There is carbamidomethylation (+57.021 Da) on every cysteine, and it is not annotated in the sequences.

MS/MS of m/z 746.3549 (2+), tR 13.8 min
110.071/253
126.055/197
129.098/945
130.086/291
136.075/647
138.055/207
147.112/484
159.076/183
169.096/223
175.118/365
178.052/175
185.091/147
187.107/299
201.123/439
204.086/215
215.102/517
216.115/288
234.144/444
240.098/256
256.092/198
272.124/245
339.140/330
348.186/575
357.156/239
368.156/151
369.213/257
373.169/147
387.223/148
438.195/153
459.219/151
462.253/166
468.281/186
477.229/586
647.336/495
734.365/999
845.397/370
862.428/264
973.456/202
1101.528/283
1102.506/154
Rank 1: VDGTT[+27.9949]QQSGIENSK
ID confidence: 0.80
Other candidates: VDGT[+27.9949]TQQSGIENSK, probability 0.05
Same sequence; the site is what is uncertain.
Neutral mass: 1490.695 Da
Annotation for the first candidate: y1-NH3 at 130.086, y1 at 147.112, int. GT at 159.076, a2 at 187.107, b2 at 215.102, y2 at 234.144, b3 at 272.124, y3 at 348.186, b4 at 373.169, y4-H2O at 459.219, y4 at 477.229, y6 at 647.336, y7 at 734.365, y8-NH3 at 845.397, y8 at 862.428, y9-NH3 at 973.456, y10-NH3 at 1102.506

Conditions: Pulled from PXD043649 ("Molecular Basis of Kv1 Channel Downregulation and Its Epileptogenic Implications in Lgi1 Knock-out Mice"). The specimen is from Mus musculus. Sample conditions: extract: anti-Kv1.2 immunoprecipitate (CHAPS-solubilised). The proteins had been digested by trypsin. The spectra were recorded on Q Exactive.